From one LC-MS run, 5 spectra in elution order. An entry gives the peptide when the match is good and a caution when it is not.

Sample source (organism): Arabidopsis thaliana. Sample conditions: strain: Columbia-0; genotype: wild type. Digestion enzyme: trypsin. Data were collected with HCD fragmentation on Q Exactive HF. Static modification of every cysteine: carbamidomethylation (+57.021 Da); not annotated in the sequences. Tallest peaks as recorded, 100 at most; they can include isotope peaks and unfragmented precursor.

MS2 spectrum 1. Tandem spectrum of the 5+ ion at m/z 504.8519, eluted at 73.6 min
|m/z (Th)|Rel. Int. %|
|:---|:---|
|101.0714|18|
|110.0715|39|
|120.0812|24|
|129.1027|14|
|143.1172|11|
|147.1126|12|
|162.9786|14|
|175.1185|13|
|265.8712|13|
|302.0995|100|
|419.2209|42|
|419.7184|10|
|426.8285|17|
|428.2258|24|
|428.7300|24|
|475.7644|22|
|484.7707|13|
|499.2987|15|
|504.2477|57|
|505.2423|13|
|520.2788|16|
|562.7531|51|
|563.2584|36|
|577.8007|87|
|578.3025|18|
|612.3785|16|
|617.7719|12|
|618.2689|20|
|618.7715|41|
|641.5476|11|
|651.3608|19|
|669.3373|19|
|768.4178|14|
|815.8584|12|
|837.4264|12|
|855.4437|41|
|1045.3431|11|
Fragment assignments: 147.1126 = y1 +K, 651.3608 = y5, 562.7531 = y9 2+, 669.3373 = b5, 768.4178 = b6 +V, 855.4437 = b7 +S, 428.2258 = b7 2+, 484.7707 = b8 2+ +L, 520.2788 = b9 2+ +A, 577.8007 = b10 2+ +D, 129.1027 = y1-H2O, 617.7719 = y10-H2O 2+, 618.2689 = y10-NH3 2+, 837.4264 = b7-H2O, 419.2209 = b7-H2O 2+, 475.7644 = b8-H2O 2+, 101.0714 = Imm-Q, 110.0715 = Imm-H, 120.0812 = Imm-F, 419.7184 = b7-H2O 2+ 13C, 428.7300 = b7 2+ 13C, 563.2584 = y9 2+ 13C, 578.3025 = b10 2+ 13C, 618.7715 = y10-NH3 2+ 13C
Possible identities: {"HRVFEVSLADLQNDEDNAYRK via the M+1 peak": "90%"}
Mods: none; Chemical formula: C108H167N33O37; Bonds covered: 9 of 20; Protein's organism: Arabidopsis thaliana; Residues the ladder does not order: H1-E5, L11-Q12, N13-D16, N17-R20

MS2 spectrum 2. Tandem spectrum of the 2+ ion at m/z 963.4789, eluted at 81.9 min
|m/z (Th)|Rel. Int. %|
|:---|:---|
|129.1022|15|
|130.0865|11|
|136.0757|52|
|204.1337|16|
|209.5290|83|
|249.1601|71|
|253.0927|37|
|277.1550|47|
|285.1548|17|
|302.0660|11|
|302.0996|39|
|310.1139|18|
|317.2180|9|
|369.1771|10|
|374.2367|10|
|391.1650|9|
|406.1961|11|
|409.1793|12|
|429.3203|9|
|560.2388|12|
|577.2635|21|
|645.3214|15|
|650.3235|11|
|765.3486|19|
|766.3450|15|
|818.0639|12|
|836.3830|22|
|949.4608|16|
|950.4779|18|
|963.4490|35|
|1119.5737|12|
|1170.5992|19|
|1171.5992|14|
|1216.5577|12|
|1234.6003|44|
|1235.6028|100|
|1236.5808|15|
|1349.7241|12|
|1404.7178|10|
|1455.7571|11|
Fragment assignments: 204.1337 = y2 +GK, 317.2180 = y3 +L, 374.2367 = y4 +G, 650.3235 = y6 +EM(+15.99), 765.3486 = y7 +D, 836.3830 = y8 +A, 949.4608 = y9 +L, 1119.5737 = y11 +GI, 1234.6003 = y12 +N(+0.98), 1404.7178 = y14 +GI, 277.1550 = b2 +LY, 406.1961 = b3 +E, 577.2635 = b5 +NG, 129.1022 = y1-H2O, 130.0865 = y1-NH3, 1170.5992 = y12-CH4SO, 560.2388 = b5-NH3, 249.1601 = a2, 285.1548 = NGI internal, 136.0757 = Imm-Y, 766.3450 = y7 13C, 1171.5992 = y12-CH4SO 13C, 1235.6028 = y12 13C
Possible identities: {"LYENGIN(+0.98)GILADEM(+15.99)GLGK via the M+2 peak": "90%"}
Mods: deamidation on N7 and oxidation on M14; Chemical formula: C83H134N20O30S; Bonds covered: 13 of 17; Residues the ladder does not order: L1-Y2, G8-I9, E13-M14, G17-K18

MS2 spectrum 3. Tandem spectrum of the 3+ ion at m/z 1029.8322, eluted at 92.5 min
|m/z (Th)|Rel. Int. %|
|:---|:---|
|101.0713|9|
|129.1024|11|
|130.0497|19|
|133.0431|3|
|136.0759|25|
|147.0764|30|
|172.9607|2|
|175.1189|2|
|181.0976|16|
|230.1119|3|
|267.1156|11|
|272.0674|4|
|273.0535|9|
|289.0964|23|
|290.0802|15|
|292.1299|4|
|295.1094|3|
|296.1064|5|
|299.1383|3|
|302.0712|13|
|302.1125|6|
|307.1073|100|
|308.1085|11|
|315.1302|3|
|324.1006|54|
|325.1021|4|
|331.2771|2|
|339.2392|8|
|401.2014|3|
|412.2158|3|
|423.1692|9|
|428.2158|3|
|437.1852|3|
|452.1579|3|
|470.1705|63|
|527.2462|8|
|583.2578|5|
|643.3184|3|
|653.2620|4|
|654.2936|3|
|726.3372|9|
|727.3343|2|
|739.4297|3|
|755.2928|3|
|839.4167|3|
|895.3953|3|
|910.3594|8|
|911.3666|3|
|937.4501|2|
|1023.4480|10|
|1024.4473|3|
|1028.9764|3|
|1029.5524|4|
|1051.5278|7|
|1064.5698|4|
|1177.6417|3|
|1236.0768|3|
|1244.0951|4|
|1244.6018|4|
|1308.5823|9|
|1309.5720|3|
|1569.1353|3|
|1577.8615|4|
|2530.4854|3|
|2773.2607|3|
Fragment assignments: 147.0764 = y1 +Q, 307.1073 = y2 +C, 470.1705 = y3 +Y, 583.2578 = y4 +I, 654.2936 = y5 +A, 1308.5823 = y11, 295.1094 = b2 +MY, 423.1692 = b3 +Q, 653.2620 = b5 +TE, 910.3594 = b7 +QE, 1023.4480 = b8 +L, 130.0497 = y1-NH3, 289.0964 = y2-H2O, 290.0802 = y2-NH3, 452.1579 = y3-H2O, 267.1156 = a2, 230.1119 = QT internal, 292.1299 = YQ internal, 296.1064 = YC-CO internal, 315.1302 = DQA internal, 324.1006 = YC internal, 401.2014 = ELGT internal, 412.2158 = IPSN internal, 428.2158 = QELG internal, 437.1852 = IYC internal, 527.2462 = PSNID internal, 101.0713 = Imm-Q, 133.0431 = Imm-C(cam), 136.0759 = Imm-Y, 308.1085 = y2 13C, 325.1021 = YC internal 13C, 911.3666 = b7 13C, 1024.4473 = b8 13C
Possible identities: {"MYQTEQELGTEIKP(+15.99)IPSNIDQAIYCQ via the M+2 peak": "85%"}
Mods: oxidation on P14; Chemical formula: C133H209N33O47S2; Bonds covered: 11 of 25; Protein's organism: Arabidopsis thaliana; Residues the ladder does not order: M1-Y2, T4-E5, Q6-E7, G9-I15, P16-Q21

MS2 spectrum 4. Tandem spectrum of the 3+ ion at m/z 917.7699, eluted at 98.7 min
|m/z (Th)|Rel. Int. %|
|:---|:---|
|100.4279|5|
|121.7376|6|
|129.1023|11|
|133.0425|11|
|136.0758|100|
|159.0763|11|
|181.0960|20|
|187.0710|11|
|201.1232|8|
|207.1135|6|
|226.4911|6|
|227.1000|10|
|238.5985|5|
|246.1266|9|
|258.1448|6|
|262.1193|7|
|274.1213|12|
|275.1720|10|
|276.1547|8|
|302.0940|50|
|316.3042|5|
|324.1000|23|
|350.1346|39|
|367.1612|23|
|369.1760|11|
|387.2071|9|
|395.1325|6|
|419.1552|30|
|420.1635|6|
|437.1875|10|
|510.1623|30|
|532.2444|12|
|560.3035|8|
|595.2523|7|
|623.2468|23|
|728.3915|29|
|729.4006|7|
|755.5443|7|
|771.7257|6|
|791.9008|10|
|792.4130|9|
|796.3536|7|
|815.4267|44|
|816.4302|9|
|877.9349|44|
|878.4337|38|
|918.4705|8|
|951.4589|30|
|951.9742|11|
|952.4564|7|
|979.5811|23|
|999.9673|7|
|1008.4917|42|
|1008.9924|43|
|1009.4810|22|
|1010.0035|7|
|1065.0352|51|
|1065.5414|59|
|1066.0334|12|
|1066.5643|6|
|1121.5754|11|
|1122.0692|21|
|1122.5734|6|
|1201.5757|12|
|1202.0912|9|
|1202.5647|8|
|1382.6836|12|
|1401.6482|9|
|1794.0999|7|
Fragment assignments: 275.1720 = y2 +QK, 560.3035 = y5 +GN(+0.98)I, 728.3915 = y7 +PA, 815.4267 = y8 +S, 1382.6836 = y13, 791.9008 = y15 2+ +SI, 877.9349 = y17 2+ +GD, 951.4589 = y18 2+ +F, 1008.4917 = y19 2+ +N, 1065.0352 = y20 2+ +L, 1121.5754 = y21 2+ +L, 1201.5757 = y22 2+ +C, 187.0710 = b2 +DA, 350.1346 = b3 +Y, 510.1623 = b4 +C, 623.2468 = b5 +L, 129.1023 = y1-H2O, 258.1448 = y2-NH3, 999.9673 = y19-NH3 2+, 159.0763 = a2, 595.2523 = a5, 201.1232 = SI internal, 246.1266 = CL-CO internal, 262.1193 = NF internal, 274.1213 = CL internal, 324.1000 = YC internal, 387.2071 = CLL internal, 437.1875 = YCL internal, 133.0425 = Imm-C(cam), 136.0758 = Imm-Y, 729.4006 = y7 13C, 816.4302 = y8 13C, 878.4337 = y17 2+ 13C, 1008.9924 = y19 2+ 13C, 1065.5414 = y20 2+ 13C, 1122.0692 = y21 2+ 13C, 1122.5734 = y21 2+ 13C2
Possible identities: {"DAYCLLNFGDSITTDHISPAGN(+0.98)IQK": "65%", "DAYCLLNFGDSITTDHISPAGNIQ(+0.98)K": "30%"}
Localization is not certain.

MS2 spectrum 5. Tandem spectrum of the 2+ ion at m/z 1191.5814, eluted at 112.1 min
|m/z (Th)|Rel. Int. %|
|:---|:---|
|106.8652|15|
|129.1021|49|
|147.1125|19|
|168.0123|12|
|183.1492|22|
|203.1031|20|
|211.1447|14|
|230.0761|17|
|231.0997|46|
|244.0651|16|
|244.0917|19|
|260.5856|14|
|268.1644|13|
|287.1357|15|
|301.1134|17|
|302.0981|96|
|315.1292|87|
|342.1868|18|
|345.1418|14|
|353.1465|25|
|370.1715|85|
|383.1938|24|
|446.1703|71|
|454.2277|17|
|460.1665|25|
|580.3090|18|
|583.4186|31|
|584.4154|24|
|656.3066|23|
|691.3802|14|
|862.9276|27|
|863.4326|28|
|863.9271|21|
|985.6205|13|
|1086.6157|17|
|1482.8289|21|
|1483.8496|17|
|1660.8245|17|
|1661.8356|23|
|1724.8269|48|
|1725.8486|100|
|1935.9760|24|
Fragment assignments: 147.1125 = y1 +K, 691.3802 = y6, 1724.8269 = y15, 862.9276 = y15 2+, 244.0917 = b3 +GAD, 315.1292 = b4 +A, 446.1703 = b5 +M, 656.3066 = b7 +PI, 129.1021 = y1-H2O, 287.1357 = a4, 342.1868 = MPI internal, 863.4326 = y15 2+ 13C, 863.9271 = y15 2+ 13C2
Possible identities: {"GADAMPIPEDSTLYDLVQM(+15.99)GIK via the M+2 peak": "90%"}
Mods: oxidation on M19; Chemical formula: C103H166N24O36S2; Bonds covered: 6 of 21; Residues the ladder does not order: G1-D3, P6-I7, P8-L16, V17-I21